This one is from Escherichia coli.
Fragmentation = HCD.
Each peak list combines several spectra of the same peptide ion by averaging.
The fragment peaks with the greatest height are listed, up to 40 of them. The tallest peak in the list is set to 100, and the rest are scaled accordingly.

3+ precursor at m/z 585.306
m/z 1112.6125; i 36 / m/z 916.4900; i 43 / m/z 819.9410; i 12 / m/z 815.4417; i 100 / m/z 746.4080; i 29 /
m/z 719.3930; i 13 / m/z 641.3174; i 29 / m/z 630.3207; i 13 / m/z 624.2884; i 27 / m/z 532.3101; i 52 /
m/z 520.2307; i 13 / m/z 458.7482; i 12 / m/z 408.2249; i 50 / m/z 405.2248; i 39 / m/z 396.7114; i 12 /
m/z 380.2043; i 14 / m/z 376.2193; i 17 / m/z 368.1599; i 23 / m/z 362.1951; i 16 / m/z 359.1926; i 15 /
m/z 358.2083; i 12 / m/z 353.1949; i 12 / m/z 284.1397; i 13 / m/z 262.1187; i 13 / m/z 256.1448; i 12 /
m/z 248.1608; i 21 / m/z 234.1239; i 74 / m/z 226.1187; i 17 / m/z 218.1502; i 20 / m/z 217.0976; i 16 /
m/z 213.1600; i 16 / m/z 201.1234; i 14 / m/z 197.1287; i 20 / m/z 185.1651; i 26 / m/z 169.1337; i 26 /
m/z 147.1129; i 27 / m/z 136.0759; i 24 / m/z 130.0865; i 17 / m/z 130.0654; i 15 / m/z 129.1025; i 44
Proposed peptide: NFGK[Carboxymethyl]HPVTPWGVQTK (prob. 0.99)
Mods: carboxymethylation on K4 | Protein match: Large ribosomal subunit protein uL2 (rplB, P60422) | Organism: Escherichia coli | Residues whose order the peaks leave open: N1-F2, G3-H5, P6-V7, P9-W10, G11-V12
Labelled peaks:
m/z 1112.6125; i 36; label y10 / m/z 916.4900; i 43; label y8 / m/z 819.9410; i 12; label unassigned / m/z 815.4417; i 100; label y7 / m/z 746.4080; i 29; label unassigned /
m/z 719.3930; i 13; label unassigned / m/z 641.3174; i 29; label unassigned / m/z 630.3207; i 13; label unassigned / m/z 624.2884; i 27; label b5-H2O / m/z 532.3101; i 52; label y5 /
m/z 520.2307; i 13; label unassigned / m/z 458.7482; i 12; label y8++ / m/z 408.2249; i 50; label y7++ / m/z 405.2248; i 39; label unassigned / m/z 396.7114; i 12; label unassigned /
m/z 380.2043; i 14; label unassigned / m/z 376.2193; i 17; label y3 / m/z 368.1599; i 23; label unassigned / m/z 362.1951; i 16; label unassigned / m/z 359.1926; i 15; label y3-NH3 /
m/z 358.2083; i 12; label y3-H2O / m/z 353.1949; i 12; label unassigned / m/z 284.1397; i 13; label internal PW / m/z 262.1187; i 13; label b2 / m/z 256.1448; i 12; label internal PW-CO /
m/z 248.1608; i 21; label y2 / m/z 234.1239; i 74; label a2 / m/z 226.1187; i 17; label unassigned / m/z 218.1502; i 20; label unassigned / m/z 217.0976; i 16; label unassigned /
m/z 213.1600; i 16; label unassigned / m/z 201.1234; i 14; label internal VT / m/z 197.1287; i 20; label internal PV / m/z 185.1651; i 26; label unassigned / m/z 169.1337; i 26; label internal PV-CO /
m/z 147.1129; i 27; label y1 / m/z 136.0759; i 24; label unassigned / m/z 130.0865; i 17; label y1-NH3 / m/z 130.0654; i 15; label unassigned / m/z 129.1025; i 44; label y1-H2O